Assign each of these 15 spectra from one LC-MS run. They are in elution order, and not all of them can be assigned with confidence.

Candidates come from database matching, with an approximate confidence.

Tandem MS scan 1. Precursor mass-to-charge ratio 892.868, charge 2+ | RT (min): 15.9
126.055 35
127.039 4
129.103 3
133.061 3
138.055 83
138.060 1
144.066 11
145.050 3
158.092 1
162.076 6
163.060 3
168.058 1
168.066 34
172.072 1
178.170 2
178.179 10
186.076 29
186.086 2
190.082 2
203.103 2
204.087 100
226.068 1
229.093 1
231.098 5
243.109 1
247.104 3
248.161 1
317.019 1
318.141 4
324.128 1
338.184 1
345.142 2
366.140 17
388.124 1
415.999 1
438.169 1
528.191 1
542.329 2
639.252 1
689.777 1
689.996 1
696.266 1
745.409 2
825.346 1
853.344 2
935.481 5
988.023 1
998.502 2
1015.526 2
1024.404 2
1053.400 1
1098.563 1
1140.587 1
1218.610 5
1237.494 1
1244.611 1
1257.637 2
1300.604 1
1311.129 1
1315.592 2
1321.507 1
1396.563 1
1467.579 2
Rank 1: TENAGDQHGGGGGGGSGAAGGGG
Conf.: 90%
Share of listed intensity explained: 8% | Order taken from the database: T1-E2, A4-H8, G12-A18
Labelled peaks:
126.055 35 ?
127.039 4 ?
129.103 3 ?
133.061 3 y2
138.055 83 ?
138.060 1 ?
144.066 11 ?
145.050 3 ?
158.092 1 ?
162.076 6 ?
163.060 3 ?
168.058 1 ?
168.066 34 ?
172.072 1 y3-H2O
178.170 2 ?
178.179 10 ?
186.076 29 ?
186.086 2 ?
190.082 2 y3
203.103 2 a2
204.087 100 ?
226.068 1 ?
229.093 1 y4-H2O
231.098 5 b2
243.109 1 ?
247.104 3 y4
248.161 1 ?
317.019 1 ?
318.141 4 y5
324.128 1 ?
338.184 1 ?
345.142 2 b3
366.140 17 ?
388.124 1 ?
415.999 1 ?
438.169 1 ?
528.191 1 ?
542.329 2 ?
639.252 1 ?
689.777 1 b17-H2O(2+)
689.996 1 ?
696.266 1 ?
745.409 2 ?
825.346 1 a8
853.344 2 b8
935.481 5 ?
988.023 1 ?
998.502 2 ?
1015.526 2 ?
1024.404 2 b11
1053.400 1 ?
1098.563 1 ?
1140.587 1 ?
1218.610 5 ?
1237.494 1 ?
1244.611 1 ?
1257.637 2 ?
1300.604 1 ?
1311.129 1 ?
1315.592 2 ?
1321.507 1 b16-H2O
1396.563 1 ?
1467.579 2 b18

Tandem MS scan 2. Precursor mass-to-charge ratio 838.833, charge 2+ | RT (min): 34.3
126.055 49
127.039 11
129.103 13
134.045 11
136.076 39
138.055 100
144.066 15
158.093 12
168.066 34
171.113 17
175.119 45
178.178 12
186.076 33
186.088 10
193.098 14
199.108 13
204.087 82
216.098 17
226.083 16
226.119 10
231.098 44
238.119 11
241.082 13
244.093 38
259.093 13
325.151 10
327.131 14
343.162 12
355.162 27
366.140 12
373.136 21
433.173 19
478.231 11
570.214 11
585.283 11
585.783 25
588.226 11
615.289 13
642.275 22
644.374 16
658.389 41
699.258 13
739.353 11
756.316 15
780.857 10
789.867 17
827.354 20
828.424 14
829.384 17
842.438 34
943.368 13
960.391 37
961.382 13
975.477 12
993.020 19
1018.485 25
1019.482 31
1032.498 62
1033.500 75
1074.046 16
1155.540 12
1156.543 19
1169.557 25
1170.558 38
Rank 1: NEENTEPGAESAENAD
Conf.: 80%
Labelled peaks:
126.055 49 ?
127.039 11 ?
129.103 13 ?
134.045 11 y1
136.076 39 ?
138.055 100 ?
144.066 15 ?
158.093 12 ?
168.066 34 ?
171.113 17 ?
175.119 45 ?
178.178 12 ?
186.076 33 ?
186.088 10 ?
193.098 14 ?
199.108 13 ?
204.087 82 ?
216.098 17 a2
226.083 16 b2-H2O
226.119 10 ?
231.098 44 ?
238.119 11 ?
241.082 13 ?
244.093 38 b2
259.093 13 ?
325.151 10 ?
327.131 14 ?
343.162 12 ?
355.162 27 ?
366.140 12 ?
373.136 21 b3
433.173 19 ?
478.231 11 ?
570.214 11 b5-H2O
585.283 11 ?
585.783 25 ?
588.226 11 b5
615.289 13 ?
642.275 22 ?
644.374 16 ?
658.389 41 ?
699.258 13 b6-H2O
739.353 11 ?
756.316 15 ?
780.857 10 ?
789.867 17 ?
827.354 20 ?
828.424 14 ?
829.384 17 ?
842.438 34 ?
943.368 13 y10-NH3
960.391 37 y10
961.382 13 ?
975.477 12 ?
993.020 19 ?
1018.485 25 ?
1019.482 31 ?
1032.498 62 ?
1033.500 75 ?
1074.046 16 ?
1155.540 12 ?
1156.543 19 ?
1169.557 25 ?
1170.558 38 ?

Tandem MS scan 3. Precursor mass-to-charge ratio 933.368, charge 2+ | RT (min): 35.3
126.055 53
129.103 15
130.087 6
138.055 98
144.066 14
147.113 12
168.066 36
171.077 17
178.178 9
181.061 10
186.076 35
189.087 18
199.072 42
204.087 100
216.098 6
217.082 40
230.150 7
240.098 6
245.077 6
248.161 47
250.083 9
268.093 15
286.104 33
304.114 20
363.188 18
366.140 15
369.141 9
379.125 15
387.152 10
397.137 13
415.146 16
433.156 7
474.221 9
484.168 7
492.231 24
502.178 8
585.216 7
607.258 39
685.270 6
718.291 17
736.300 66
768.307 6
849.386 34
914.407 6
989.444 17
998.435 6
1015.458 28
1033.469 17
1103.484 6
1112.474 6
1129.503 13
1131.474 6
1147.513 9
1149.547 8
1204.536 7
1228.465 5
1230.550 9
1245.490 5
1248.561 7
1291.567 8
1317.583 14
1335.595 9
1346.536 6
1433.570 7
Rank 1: ESSESTNT(+79.97)TIEDEDTK
Conf.: 80%
Other candidates: ESSESTNTT(+79.97)IEDEDTK, 15%
The fragments leave the site open.
Labelled peaks under the best match:
126.055 53 ?
129.103 15 y1-H2O
130.087 6 y1-NH3
138.055 98 ?
144.066 14 ?
147.113 12 y1
168.066 36 ?
171.077 17 ?
178.178 9 ?
181.061 10 ?
186.076 35 ?
189.087 18 a2
199.072 42 b2-H2O
204.087 100 ?
216.098 6 internal TN
217.082 40 b2
230.150 7 y2-H2O
240.098 6 ?
245.077 6 internal ED
248.161 47 y2
250.083 9 ?
268.093 15 ?
286.104 33 b3-H2O
304.114 20 b3
363.188 18 y3
366.140 15 ?
369.141 9 ?
379.125 15 ?
387.152 10 ?
397.137 13 ?
415.146 16 b4-H2O
433.156 7 b4
474.221 9 y4-H2O
484.168 7 ?
492.231 24 y4
502.178 8 b5-H2O
585.216 7 ?
607.258 39 y5
685.270 6 ?
718.291 17 y6-H2O
736.300 66 y6
768.307 6 ?
849.386 34 y7
914.407 6 ?
989.444 17 ?
998.435 6 ?
1015.458 28 ?
1033.469 17 y9-H3PO4
1103.484 6 ?
1112.474 6 ?
1129.503 13 ?
1131.474 6 ?
1147.513 9 y10-H3PO4
1149.547 8 ?
1204.536 7 ?
1228.465 5 y10-NH3
1230.550 9 ?
1245.490 5 y10
1248.561 7 y11-H3PO4
1291.567 8 ?
1317.583 14 ?
1335.595 9 y12-H3PO4
1346.536 6 y11
1433.570 7 y12

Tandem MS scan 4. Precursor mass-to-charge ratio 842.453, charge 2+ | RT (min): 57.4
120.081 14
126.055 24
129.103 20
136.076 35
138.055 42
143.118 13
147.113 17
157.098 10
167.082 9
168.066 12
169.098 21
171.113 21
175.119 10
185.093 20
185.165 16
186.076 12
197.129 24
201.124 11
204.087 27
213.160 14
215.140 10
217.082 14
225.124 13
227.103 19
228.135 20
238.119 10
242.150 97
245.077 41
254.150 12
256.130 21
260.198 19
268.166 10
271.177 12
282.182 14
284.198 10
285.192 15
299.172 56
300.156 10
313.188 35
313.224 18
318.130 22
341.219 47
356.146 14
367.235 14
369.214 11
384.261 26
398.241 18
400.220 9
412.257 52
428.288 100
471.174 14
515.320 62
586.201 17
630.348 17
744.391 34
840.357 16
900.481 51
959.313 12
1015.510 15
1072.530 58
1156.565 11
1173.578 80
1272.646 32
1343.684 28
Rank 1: GAIVAVTGDGVNDSPALK
Conf.: 99%
Share of listed intensity explained: 61% | Order taken from the database: G1-I3, G10-V11, P15-A16
Labelled peaks:
120.081 14 ?
126.055 24 ?
129.103 20 y1-H2O
136.076 35 ?
138.055 42 ?
143.118 13 internal VA-CO
147.113 17 y1
157.098 10 internal GV
167.082 9 internal SP-H2O
168.066 12 ?
169.098 21 internal PA
171.113 21 internal VA
175.119 10 ?
185.093 20 internal SP
185.165 16 internal IV-CO
186.076 12 ?
197.129 24 ?
201.124 11 internal VT
204.087 27 ?
213.160 14 internal IV
215.140 10 ?
217.082 14 ?
225.124 13 ?
227.103 19 ?
228.135 20 ?
238.119 10 internal SPA-H2O
242.150 97 b3
245.077 41 ?
254.150 12 ?
256.130 21 internal SPA
260.198 19 y2
268.166 10 ?
271.177 12 ?
282.182 14 internal PAL
284.198 10 internal AIV
285.192 15 ?
299.172 56 ?
300.156 10 ?
313.188 35 ?
313.224 18 y3-H2O
318.130 22 ?
341.219 47 b4
356.146 14 ?
367.235 14 ?
369.214 11 internal SPAL
384.261 26 a5
398.241 18 ?
400.220 9 ?
412.257 52 b5
428.288 100 y4
471.174 14 ?
515.320 62 y5
586.201 17 ?
630.348 17 y6
744.391 34 y7
840.357 16 ?
900.481 51 y9
959.313 12 ?
1015.510 15 y10
1072.530 58 y11
1156.565 11 ?
1173.578 80 y12
1272.646 32 y13
1343.684 28 y14

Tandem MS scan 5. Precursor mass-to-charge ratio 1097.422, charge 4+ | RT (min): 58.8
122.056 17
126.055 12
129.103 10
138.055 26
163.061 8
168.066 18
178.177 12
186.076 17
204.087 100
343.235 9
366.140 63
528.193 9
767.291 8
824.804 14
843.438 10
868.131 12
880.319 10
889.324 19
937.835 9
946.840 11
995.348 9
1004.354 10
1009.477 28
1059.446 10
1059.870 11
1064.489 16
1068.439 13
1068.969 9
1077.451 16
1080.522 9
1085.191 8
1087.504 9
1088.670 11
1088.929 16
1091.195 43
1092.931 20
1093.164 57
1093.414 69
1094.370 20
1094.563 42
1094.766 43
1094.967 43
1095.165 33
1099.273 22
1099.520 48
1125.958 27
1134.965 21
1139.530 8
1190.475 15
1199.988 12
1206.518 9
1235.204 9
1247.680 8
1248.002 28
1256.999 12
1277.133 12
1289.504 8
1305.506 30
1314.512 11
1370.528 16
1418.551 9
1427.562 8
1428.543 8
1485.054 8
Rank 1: unassigned

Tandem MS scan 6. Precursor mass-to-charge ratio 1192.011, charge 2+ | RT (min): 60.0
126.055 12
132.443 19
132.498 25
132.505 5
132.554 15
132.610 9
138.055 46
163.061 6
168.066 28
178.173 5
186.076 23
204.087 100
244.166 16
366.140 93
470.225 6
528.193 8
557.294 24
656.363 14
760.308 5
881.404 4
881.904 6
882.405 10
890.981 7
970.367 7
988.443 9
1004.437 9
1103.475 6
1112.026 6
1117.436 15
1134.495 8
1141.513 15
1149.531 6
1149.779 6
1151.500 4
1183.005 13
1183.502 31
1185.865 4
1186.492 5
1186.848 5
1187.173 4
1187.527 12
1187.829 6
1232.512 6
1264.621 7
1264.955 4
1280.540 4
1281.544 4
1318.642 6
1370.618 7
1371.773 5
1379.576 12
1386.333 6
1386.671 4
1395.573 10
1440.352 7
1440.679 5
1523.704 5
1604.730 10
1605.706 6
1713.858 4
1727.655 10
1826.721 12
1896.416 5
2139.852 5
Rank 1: DSAQKDDMIFEDC(+57.02)GN(+0.98)VPSEPK
Conf.: 90%
Share of listed intensity explained: 26% | Order taken from the database: S2-D7, M8-I9, C13-N15, P17-E19, P20-K21
Labelled peaks:
126.055 12 ?
132.443 19 ?
132.498 25 ?
132.505 5 ?
132.554 15 ?
132.610 9 ?
138.055 46 ?
163.061 6 ?
168.066 28 ?
178.173 5 ?
186.076 23 ?
204.087 100 ?
244.166 16 y2
366.140 93 ?
470.225 6 ?
528.193 8 ?
557.294 24 y5
656.363 14 y6
760.308 5 b7
881.404 4 ?
881.904 6 ?
882.405 10 ?
890.981 7 ?
970.367 7 ?
988.443 9 y9
1004.437 9 b9
1103.475 6 y10
1112.026 6 ?
1117.436 15 ?
1134.495 8 y20(2+)
1141.513 15 ?
1149.531 6 ?
1149.779 6 ?
1151.500 4 b10
1183.005 13 parent-H2O(2+)
1183.502 31 parent-NH3(2+)
1185.865 4 ?
1186.492 5 ?
1186.848 5 ?
1187.173 4 ?
1187.527 12 ?
1187.829 6 ?
1232.512 6 y11
1264.621 7 ?
1264.955 4 ?
1280.540 4 b11
1281.544 4 b11 isotope
1318.642 6 ?
1370.618 7 ?
1371.773 5 ?
1379.576 12 y12
1386.333 6 ?
1386.671 4 ?
1395.573 10 b12
1440.352 7 ?
1440.679 5 ?
1523.704 5 ?
1604.730 10 ?
1605.706 6 y14-H2O
1713.858 4 ?
1727.655 10 b15
1826.721 12 b16
1896.416 5 ?
2139.852 5 b19

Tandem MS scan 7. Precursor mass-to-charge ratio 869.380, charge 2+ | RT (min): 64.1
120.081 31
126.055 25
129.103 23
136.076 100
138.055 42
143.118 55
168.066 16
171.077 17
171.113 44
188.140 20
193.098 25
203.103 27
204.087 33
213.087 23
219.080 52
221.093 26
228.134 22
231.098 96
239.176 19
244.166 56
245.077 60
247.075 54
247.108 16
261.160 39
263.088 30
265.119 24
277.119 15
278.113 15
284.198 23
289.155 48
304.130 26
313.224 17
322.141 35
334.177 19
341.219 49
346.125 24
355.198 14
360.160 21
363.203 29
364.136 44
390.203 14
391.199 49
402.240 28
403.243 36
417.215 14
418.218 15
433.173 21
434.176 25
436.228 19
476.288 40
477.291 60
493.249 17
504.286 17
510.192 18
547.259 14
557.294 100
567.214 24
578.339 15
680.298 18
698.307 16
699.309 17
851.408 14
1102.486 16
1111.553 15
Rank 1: DMIFEDC(+57.02)GNVPSEPK
Conf.: 80%
Labelled peaks:
120.081 31 imm F
126.055 25 ?
129.103 23 y1-H2O
136.076 100 ?
138.055 42 ?
143.118 55 ?
168.066 16 ?
171.077 17 ?
171.113 44 ?
188.140 20 ?
193.098 25 ?
203.103 27 ?
204.087 33 ?
213.087 23 ?
219.080 52 a2
221.093 26 ?
228.134 22 ?
231.098 96 ?
239.176 19 ?
244.166 56 y2
245.077 60 ?
247.075 54 b2
247.108 16 ?
261.160 39 ?
263.088 30 ?
265.119 24 ?
277.119 15 ?
278.113 15 ?
284.198 23 ?
289.155 48 ?
304.130 26 ?
313.224 17 ?
322.141 35 ?
334.177 19 ?
341.219 49 ?
346.125 24 ?
355.198 14 y3-H2O
360.160 21 b3
363.203 29 ?
364.136 44 ?
390.203 14 ?
391.199 49 ?
402.240 28 ?
403.243 36 ?
417.215 14 ?
418.218 15 ?
433.173 21 ?
434.176 25 ?
436.228 19 ?
476.288 40 ?
477.291 60 ?
493.249 17 ?
504.286 17 ?
510.192 18 ?
547.259 14 ?
557.294 100 y5
567.214 24 ?
578.339 15 ?
680.298 18 ?
698.307 16 ?
699.309 17 ?
851.408 14 ?
1102.486 16 y10
1111.553 15 ?

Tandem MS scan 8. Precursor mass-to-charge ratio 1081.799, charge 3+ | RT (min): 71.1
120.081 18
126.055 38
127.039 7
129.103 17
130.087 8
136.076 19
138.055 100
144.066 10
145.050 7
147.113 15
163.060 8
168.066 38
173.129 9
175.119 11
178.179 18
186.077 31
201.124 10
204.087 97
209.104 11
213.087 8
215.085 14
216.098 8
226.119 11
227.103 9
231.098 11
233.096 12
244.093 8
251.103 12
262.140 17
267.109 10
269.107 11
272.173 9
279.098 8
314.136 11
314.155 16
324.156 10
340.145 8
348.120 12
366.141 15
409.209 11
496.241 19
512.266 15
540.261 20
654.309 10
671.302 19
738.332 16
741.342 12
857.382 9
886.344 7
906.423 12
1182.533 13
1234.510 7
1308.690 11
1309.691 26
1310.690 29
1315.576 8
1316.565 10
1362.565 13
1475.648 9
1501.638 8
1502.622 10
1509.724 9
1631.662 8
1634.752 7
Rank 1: MTVAHMWFDN(+0.98)QIHEADTTEDQSGTSFDK selected as M+1
Conf.: 85%
Other candidates: MTVAHMWFDN(+0.98)QIHEADTTEDQ(+0.98)SGTSFDK, 5%
A deamidated peptide is hard to tell from a heavier isotope of the unmodified one.
Share of listed intensity explained: 30% | Order taken from the database: M1-T2, V3-H5, F8-N10, H13-E14, A15-D16, T17-Q21, G23-T24
Labelled peaks under the best match:
120.081 18 imm F
126.055 38 ?
127.039 7 ?
129.103 17 y1-H2O
130.087 8 y1-NH3
136.076 19 ?
138.055 100 ?
144.066 10 ?
145.050 7 ?
147.113 15 y1
163.060 8 ?
168.066 38 ?
173.129 9 ?
175.119 11 ?
178.179 18 ?
186.077 31 ?
201.124 10 ?
204.087 97 ?
209.104 11 ?
213.087 8 ?
215.085 14 b2-H2O
216.098 8 ?
226.119 11 ?
227.103 9 ?
231.098 11 ?
233.096 12 b2
244.093 8 ?
251.103 12 ?
262.140 17 y2
267.109 10 ?
269.107 11 ?
272.173 9 ?
279.098 8 ?
314.136 11 ?
314.155 16 b3-H2O
324.156 10 ?
340.145 8 internal AHM
348.120 12 ?
366.141 15 ?
409.209 11 y3
496.241 19 y4
512.266 15 a5
540.261 20 b5
654.309 10 y6
671.302 19 b6
738.332 16 b12(2+)
741.342 12 y7
857.382 9 b7
886.344 7 ?
906.423 12 ?
1182.533 13 ?
1234.510 7 b10
1308.690 11 ?
1309.691 26 ?
1310.690 29 ?
1315.576 8 y12
1316.565 10 ?
1362.565 13 b11
1475.648 9 b12
1501.638 8 y14
1502.622 10 ?
1509.724 9 ?
1631.662 8 ?
1634.752 7 ?

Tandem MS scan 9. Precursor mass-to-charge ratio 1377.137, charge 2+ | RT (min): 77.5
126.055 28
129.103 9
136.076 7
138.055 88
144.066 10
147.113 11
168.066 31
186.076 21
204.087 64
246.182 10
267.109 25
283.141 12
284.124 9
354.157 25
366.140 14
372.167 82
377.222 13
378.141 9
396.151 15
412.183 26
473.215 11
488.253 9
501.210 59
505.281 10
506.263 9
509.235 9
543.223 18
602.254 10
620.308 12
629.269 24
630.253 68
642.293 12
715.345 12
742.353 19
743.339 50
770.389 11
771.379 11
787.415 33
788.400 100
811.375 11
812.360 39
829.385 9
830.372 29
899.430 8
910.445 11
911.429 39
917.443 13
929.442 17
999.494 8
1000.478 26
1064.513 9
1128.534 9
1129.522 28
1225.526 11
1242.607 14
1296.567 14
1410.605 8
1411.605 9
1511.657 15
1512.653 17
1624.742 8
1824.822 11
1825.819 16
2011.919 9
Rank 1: LLDDRHDSGLDSMKDEEYEQMVK
Conf.: 30%
Labelled peaks:
126.055 28 ?
129.103 9 y1-H2O
136.076 7 imm Y
138.055 88 ?
144.066 10 ?
147.113 11 y1
168.066 31 ?
186.076 21 ?
204.087 64 ?
246.182 10 y2
267.109 25 ?
283.141 12 ?
284.124 9 ?
354.157 25 ?
366.140 14 ?
372.167 82 ?
377.222 13 y3
378.141 9 ?
396.151 15 ?
412.183 26 ?
473.215 11 ?
488.253 9 y4-NH3
501.210 59 ?
505.281 10 y4
506.263 9 ?
509.235 9 ?
543.223 18 ?
602.254 10 ?
620.308 12 ?
629.269 24 ?
630.253 68 ?
642.293 12 ?
715.345 12 ?
742.353 19 ?
743.339 50 ?
770.389 11 ?
771.379 11 ?
787.415 33 ?
788.400 100 ?
811.375 11 ?
812.360 39 ?
829.385 9 ?
830.372 29 ?
899.430 8 ?
910.445 11 ?
911.429 39 ?
917.443 13 ?
929.442 17 ?
999.494 8 ?
1000.478 26 ?
1064.513 9 ?
1128.534 9 ?
1129.522 28 ?
1225.526 11 ?
1242.607 14 ?
1296.567 14 ?
1410.605 8 ?
1411.605 9 y11-H2O
1511.657 15 ?
1512.653 17 ?
1624.742 8 ?
1824.822 11 ?
1825.819 16 ?
2011.919 9 ?

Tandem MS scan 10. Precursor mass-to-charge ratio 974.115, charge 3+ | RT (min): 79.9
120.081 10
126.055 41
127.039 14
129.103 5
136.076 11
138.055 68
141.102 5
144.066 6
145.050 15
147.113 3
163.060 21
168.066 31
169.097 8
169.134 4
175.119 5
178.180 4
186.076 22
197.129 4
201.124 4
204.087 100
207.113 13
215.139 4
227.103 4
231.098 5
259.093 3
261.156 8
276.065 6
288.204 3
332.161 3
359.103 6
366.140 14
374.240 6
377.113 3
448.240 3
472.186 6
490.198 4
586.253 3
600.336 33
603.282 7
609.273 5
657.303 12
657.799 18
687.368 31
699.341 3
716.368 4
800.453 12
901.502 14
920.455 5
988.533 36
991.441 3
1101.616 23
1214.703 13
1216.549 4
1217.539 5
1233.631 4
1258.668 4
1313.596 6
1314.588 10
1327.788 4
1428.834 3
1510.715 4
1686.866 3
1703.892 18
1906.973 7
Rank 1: no peptide assigned

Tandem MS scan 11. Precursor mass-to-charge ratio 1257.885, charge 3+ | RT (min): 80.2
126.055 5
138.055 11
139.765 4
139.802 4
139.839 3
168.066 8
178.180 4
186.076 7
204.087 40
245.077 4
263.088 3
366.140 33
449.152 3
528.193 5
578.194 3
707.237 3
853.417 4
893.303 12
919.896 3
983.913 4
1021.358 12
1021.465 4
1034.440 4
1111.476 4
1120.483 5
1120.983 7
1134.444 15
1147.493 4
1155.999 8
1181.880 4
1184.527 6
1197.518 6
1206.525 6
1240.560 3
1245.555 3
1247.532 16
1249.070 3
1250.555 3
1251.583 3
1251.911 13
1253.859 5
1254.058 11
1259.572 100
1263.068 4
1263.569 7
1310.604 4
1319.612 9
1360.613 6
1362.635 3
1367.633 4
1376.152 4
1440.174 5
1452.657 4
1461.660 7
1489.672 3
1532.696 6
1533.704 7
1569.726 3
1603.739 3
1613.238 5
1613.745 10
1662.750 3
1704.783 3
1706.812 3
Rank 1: unidentified

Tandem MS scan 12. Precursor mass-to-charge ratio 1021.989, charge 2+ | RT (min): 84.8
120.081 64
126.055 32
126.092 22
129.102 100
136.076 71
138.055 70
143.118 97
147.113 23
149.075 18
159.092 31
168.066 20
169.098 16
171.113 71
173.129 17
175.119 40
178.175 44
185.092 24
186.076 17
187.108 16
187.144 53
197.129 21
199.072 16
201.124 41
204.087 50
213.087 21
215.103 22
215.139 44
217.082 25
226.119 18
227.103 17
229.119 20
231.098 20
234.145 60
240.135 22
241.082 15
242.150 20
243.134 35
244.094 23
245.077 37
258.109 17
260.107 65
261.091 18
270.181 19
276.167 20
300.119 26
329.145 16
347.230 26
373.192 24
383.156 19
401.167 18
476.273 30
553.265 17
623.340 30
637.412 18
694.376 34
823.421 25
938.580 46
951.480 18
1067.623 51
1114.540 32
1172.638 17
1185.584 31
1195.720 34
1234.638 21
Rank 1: GIVDQ(+0.98)SQ(+0.98)QAYQEAFEISK
Conf.: 30%
Other candidates: GIVDQ(+0.98)SQQ(+0.98)AYQEAFEISK, 30%; GIVDQ(+0.98)SQQAYQEAFEISK selected as M+1, 15%; GIVDQSQ(+0.98)Q(+0.98)AYQEAFEISK, 15%
Labelled peaks under the best match:
120.081 64 imm F
126.055 32 ?
126.092 22 ?
129.102 100 y1-H2O
136.076 71 imm Y
138.055 70 ?
143.118 97 a2
147.113 23 y1
149.075 18 ?
159.092 31 ?
168.066 20 ?
169.098 16 ?
171.113 71 b2
173.129 17 ?
175.119 40 ?
178.175 44 ?
185.092 24 ?
186.076 17 ?
187.108 16 ?
187.144 53 ?
197.129 21 ?
199.072 16 ?
201.124 41 ?
204.087 50 ?
213.087 21 ?
215.103 22 ?
215.139 44 ?
217.082 25 ?
226.119 18 ?
227.103 17 ?
229.119 20 ?
231.098 20 ?
234.145 60 y2
240.135 22 ?
241.082 15 ?
242.150 20 ?
243.134 35 ?
244.094 23 ?
245.077 37 ?
258.109 17 ?
260.107 65 ?
261.091 18 ?
270.181 19 b3
276.167 20 ?
300.119 26 ?
329.145 16 internal Q(+0.98)QA
347.230 26 y3
373.192 24 ?
383.156 19 ?
401.167 18 ?
476.273 30 y4
553.265 17 ?
623.340 30 y5
637.412 18 ?
694.376 34 y6
823.421 25 y7
938.580 46 ?
951.480 18 y8
1067.623 51 ?
1114.540 32 y9
1172.638 17 ?
1185.584 31 y10
1195.720 34 ?
1234.638 21 ?

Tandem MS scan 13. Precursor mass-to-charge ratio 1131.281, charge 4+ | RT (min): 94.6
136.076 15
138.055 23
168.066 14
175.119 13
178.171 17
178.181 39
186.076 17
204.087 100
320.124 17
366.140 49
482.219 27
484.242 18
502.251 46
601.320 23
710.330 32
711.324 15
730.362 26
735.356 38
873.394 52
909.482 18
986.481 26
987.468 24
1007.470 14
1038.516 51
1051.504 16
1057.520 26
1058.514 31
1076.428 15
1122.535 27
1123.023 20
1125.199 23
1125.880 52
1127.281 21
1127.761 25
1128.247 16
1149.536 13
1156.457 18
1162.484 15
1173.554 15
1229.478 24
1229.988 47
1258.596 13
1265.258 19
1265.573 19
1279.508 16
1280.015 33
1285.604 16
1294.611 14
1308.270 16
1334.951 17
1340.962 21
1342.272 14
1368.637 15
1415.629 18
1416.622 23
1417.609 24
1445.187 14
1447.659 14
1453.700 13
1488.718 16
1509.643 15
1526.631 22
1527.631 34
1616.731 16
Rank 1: VSDTVVEPYNATLSVHQLVENTDETYSIDN(+0.98)EALYDIC(+57.02)FR selected as M+1
Conf.: 45%
Other candidates: VSDTVVEPYNATLSVHQ(+0.98)LVENTDETYSIDN(+0.98)EALYDIC(+57.02)FR, 15%; VSDTVVEPYNATLSVHQLVEN(+0.98)TDETYSIDN(+0.98)EALYDIC(+57.02)FR, 10%
Labelled peaks under the best match:
136.076 15 imm Y
138.055 23 ?
168.066 14 ?
175.119 13 y1
178.171 17 ?
178.181 39 ?
186.076 17 ?
204.087 100 ?
320.124 17 ?
366.140 49 ?
482.219 27 y3
484.242 18 b5-H2O
502.251 46 b5
601.320 23 b6
710.330 32 y5
711.324 15 ?
730.362 26 b7
735.356 38 ?
873.394 52 y6
909.482 18 ?
986.481 26 y7
987.468 24 ?
1007.470 14 ?
1038.516 51 ?
1051.504 16 ?
1057.520 26 y8
1058.514 31 y8 isotope
1076.428 15 ?
1122.535 27 ?
1123.023 20 ?
1125.199 23 ?
1125.880 52 ?
1127.281 21 ?
1127.761 25 ?
1128.247 16 ?
1149.536 13 ?
1156.457 18 ?
1162.484 15 ?
1173.554 15 ?
1229.478 24 ?
1229.988 47 ?
1258.596 13 b12-H2O
1265.258 19 ?
1265.573 19 ?
1279.508 16 ?
1280.015 33 ?
1285.604 16 ?
1294.611 14 ?
1308.270 16 ?
1334.951 17 ?
1340.962 21 ?
1342.272 14 ?
1368.637 15 ?
1415.629 18 ?
1416.622 23 y11
1417.609 24 ?
1445.187 14 ?
1447.659 14 ?
1453.700 13 ?
1488.718 16 ?
1509.643 15 ?
1526.631 22 ?
1527.631 34 ?
1616.731 16 y13

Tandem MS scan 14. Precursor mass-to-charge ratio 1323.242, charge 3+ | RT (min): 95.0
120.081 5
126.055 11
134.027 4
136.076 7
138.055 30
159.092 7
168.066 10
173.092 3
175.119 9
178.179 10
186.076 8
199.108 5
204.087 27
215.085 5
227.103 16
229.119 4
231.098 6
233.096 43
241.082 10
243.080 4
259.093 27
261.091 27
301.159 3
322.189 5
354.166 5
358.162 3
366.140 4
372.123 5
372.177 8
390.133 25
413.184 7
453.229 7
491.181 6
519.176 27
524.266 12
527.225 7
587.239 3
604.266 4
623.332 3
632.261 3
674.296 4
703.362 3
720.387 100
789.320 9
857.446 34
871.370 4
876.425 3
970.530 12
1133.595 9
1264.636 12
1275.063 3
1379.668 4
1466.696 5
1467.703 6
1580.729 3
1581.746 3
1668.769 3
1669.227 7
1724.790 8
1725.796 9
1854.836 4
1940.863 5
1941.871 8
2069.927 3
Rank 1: not identified

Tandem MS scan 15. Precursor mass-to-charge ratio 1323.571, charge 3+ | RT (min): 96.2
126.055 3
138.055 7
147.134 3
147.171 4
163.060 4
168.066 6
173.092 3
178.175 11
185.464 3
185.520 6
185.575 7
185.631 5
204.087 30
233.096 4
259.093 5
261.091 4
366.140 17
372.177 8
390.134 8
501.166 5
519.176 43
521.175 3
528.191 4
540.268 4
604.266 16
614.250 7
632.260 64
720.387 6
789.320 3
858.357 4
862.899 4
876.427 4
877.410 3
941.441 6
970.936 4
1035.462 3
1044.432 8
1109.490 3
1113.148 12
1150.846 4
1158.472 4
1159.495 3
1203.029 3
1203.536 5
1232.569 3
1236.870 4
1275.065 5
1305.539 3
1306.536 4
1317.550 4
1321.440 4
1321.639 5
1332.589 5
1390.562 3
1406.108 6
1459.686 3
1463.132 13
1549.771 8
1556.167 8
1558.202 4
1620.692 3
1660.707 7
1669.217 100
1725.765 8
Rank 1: unidentified

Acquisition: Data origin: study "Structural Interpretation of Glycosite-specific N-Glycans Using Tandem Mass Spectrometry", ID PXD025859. Recorded for this sample: organism: Mus musculus; material: brain; treatment: sialidase. The enzyme used for digestion was trypsin. Spectra from Orbitrap Fusion Lumos, fragmentation method HCD.